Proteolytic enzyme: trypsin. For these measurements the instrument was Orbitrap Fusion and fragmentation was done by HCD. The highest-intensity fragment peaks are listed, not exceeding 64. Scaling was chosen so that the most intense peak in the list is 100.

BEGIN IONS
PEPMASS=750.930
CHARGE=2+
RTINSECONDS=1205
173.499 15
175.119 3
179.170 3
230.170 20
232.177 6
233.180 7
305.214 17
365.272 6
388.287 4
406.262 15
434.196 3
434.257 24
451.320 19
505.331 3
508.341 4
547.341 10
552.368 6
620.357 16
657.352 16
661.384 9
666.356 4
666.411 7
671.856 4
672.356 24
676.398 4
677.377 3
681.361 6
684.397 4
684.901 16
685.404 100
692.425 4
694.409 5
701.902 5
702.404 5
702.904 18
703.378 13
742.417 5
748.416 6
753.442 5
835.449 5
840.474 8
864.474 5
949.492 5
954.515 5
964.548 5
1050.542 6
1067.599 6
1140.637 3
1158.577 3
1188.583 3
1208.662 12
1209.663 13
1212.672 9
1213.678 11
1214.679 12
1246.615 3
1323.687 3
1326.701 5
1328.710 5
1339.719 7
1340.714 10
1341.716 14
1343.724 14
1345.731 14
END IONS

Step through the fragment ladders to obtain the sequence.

The precursor has m/z 750.930 and charge 2+, which gives a neutral mass of 1499.845 Da.

Here is the y series, read from the C-terminus and starting from water plus a proton (19.018):
y1 451.320: +432.302 = K(+304.21)
y2 552.368: +101.048 = T
y3 666.411: +114.043 = N
y4 753.442: +87.031 = S
y5 840.474: +87.032 = S
y6 954.515: +114.041 = N
y7 1067.599: +113.084 = L/I
Spacing between the final y ion and MH+: 433.25 = E with the terminal +304.21

b ions in order from the N-terminus, measured from a proton (1.007):
b1 434.257: +433.250 = E with the terminal +304.21
b2 547.341: +113.084 = L/I
b3 661.384: +114.043 = N
b4 748.416: +87.032 = S
b5 835.449: +87.033 = S
b6 949.492: +114.043 = N
b7 1050.542: +101.050 = T
From the final b ion to the whole peptide (MH+ minus water): 432.30 = K(+304.21)

Result: (tmtpro)-ELNSSNTK(tmtpro), 1499.844 Da (calculated). Telling L from I takes more than these masses.

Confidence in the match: 0.99
Fragment annotation: 305.214: cleaved tag, 406.262: a1, 434.257: b1, 451.320: y1, 547.341: b2, 552.368: y2, 661.384: b3, 666.411: y3, 742.417: precursor-NH3++, 748.416: b4, 753.442: y4, 835.449: b5, 840.474: y5, 949.492: b6, 954.515: y6, 1050.542: b7, 1067.599: y7